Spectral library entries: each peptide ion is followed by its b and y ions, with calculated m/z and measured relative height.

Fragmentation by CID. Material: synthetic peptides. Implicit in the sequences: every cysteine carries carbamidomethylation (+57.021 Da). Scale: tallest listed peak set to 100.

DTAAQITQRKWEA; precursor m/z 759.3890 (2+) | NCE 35
288.119(5%) b3+
359.156(5%) b4+
405.177(7%) y3+
487.215(12%) b5+
516.285(2%) y8++
533.272(7%) y4+
557.304(19%) b10++
580.315(10%) y9++
600.299(19%) b6+
615.833(9%) y10++
650.344(100%) b11++
651.352(7%) y11++
689.373(16%) y5+
701.346(10%) b7+
714.865(74%) b12++
817.432(14%) y6+
829.405(14%) b8+
918.479(55%) y7+
985.506(19%) b9+
1031.563(31%) y8+
1113.601(48%) b10+
1159.622(10%) y9+
1230.659(2%) y10+

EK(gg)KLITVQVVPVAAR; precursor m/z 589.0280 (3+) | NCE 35
257.161(8%) y5++
306.695(3%) y6++
317.193(2%) y3+
356.229(1%) y7++
372.188(2%) b2+
414.253(1%) b6++
416.262(3%) y4+
420.259(7%) y8++
463.787(4%) b7++
469.793(5%) y9++
500.283(1%) b3+
513.314(100%) y5+
520.317(3%) y10++
527.816(10%) b8++
576.859(3%) y11++
577.351(37%) b9++
612.383(32%) y6+
613.367(9%) b4+
626.885(28%) b10++
675.411(2%) b11++
697.448(3%) y13++
711.451(22%) y7+
724.945(1%) b12++
726.451(4%) b5+
760.464(3%) b13++
795.983(2%) b14++
818.517(2%) y14++
827.499(2%) b6+
839.510(12%) y8+
926.567(3%) b7+
1252.762(1%) b10+

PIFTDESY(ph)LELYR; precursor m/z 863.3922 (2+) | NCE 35
338.182(22%) y2+
358.213(20%) b3+
451.266(40%) y3+
459.260(13%) b4+
468.715(1%) y6++
512.231(2%) y7++
574.287(66%) b5+
580.309(42%) y4+
634.266(6%) y9++
684.790(44%) y10++
693.393(47%) y5+
703.330(25%) b6+
758.324(67%) y11++
790.362(41%) b7+
814.866(53%) y12++
936.423(38%) y6+
1023.455(100%) y7+
1033.391(16%) b8+
1146.475(23%) b9+
1152.497(22%) y8+
1267.524(93%) y9+
1275.518(26%) b10+
1368.572(100%) y10+
1388.602(24%) b11+
1515.640(93%) y11+
1551.666(17%) b12+